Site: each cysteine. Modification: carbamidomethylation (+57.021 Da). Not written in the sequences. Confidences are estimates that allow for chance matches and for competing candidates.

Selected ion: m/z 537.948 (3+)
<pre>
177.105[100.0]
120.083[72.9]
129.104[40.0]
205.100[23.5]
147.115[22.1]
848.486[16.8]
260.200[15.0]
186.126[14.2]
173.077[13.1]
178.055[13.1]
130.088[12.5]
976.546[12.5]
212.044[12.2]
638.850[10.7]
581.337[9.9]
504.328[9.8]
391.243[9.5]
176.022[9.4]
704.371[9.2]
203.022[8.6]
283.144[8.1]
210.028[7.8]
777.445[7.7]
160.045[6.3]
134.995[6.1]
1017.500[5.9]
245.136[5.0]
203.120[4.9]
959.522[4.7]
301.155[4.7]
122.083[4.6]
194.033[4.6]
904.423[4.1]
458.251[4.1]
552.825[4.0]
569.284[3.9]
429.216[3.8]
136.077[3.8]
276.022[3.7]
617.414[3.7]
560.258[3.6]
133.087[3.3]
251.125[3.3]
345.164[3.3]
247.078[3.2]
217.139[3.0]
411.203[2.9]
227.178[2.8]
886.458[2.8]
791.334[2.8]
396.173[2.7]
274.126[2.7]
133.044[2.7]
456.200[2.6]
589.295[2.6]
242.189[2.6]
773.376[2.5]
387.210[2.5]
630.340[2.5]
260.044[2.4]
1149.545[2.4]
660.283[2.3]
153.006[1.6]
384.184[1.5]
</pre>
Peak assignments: 147.115 = y1 +K; 260.200 = y2 +I; 391.243 = y3 +M; 504.328 = y4 +L; 617.414 = y5 +I; 777.445 = y6 +C; 848.486 = y7 +A; 976.546 = y8 +Q; 552.825 = y9++ +K; 581.337 = y10++ +G; 638.850 = y11++ +D; 704.371 = y12++ +M; 205.100 = b2 +GF; 129.104 = y1-H2O; 130.088 = y1-NH3; 242.189 = y2-H2O; 959.522 = y8-NH3; 630.340 = y11-NH3++; 177.105 = a2; 186.126 = internal GK; 217.139 = internal LM-CO; 227.178 = internal IL; 245.136 = internal LM; 247.078 = internal MD; 274.126 = internal CI; 301.155 = internal DGK; 345.164 = internal ACI; 387.210 = internal CIL; 429.216 = internal DGKQ; 458.251 = internal ACIL; 120.083 = imm(F); 133.044 = imm(C(cam))
Best hit: GFMDGKQACILMIK - 90%
Modified residues: only the fixed ones | Chemical formula: C70H118N18O19S3 | Calculated mass: 1610.7983 Da | Share of listed intensity explained: 73% | Bonds covered: 12 of 13 | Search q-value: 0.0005 | Organism: Mus musculus

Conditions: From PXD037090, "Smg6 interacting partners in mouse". The sample was prepared from Mus musculus. Sample conditions: material: testis lysate; treatment: immunoprecipitation with anti-SMG7. For digestion, trypsin was used. Instrument used: LTQ Orbitrap Elite. Fragmentation used: HCD.